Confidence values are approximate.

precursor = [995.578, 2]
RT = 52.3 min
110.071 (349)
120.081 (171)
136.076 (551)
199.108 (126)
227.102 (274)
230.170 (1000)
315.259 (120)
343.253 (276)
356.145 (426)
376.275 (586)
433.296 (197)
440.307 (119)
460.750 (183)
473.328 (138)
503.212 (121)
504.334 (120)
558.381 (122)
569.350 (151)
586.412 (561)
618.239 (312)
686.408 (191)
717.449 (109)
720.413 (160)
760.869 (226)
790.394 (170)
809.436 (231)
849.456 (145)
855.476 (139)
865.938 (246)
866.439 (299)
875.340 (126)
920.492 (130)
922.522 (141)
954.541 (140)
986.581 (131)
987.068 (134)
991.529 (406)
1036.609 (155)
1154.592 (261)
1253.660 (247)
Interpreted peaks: y1 at 376.275, y3 at 586.412, y4 at 717.449, y7 at 1036.609, b2 at 440.307, b3 at 569.350, b6 at 855.476, b7 at 954.541, precursor-NH3++ at 987.068, immonium F at 120.081, intact tag at 230.170
Candidate sequences:
1. [TMT6plex]-PIETNAVFATMPLK[TMT6plex], probability 99%
Elemental formula: C86[13C]8H154N18[15N]2O24S
Theoretical neutral mass: 1989.1375 Da
Intensity explained: 34%
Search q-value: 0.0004
Protein: Threonine aldolase (DQK91_20705, A0A6P1ZE43)
Protein's organism: Oceanidesulfovibrio marinus
Order not shown by the fragments: P1-I2, T4-A6, F8-T10, P12-L13

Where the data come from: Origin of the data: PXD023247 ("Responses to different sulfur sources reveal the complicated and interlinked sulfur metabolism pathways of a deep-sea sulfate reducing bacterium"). Organism of origin: Oceanidesulfovibrio marinus. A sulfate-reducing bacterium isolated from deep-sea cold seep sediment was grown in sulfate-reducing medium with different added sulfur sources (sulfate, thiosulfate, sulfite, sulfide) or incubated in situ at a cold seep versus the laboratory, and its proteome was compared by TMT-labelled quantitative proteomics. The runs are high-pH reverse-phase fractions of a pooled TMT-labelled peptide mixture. Sample details: run type: fraction series; strain: CS1; material: cells. Proteolysis: trypsin. Data were collected with HCD fragmentation on Q Exactive Plus.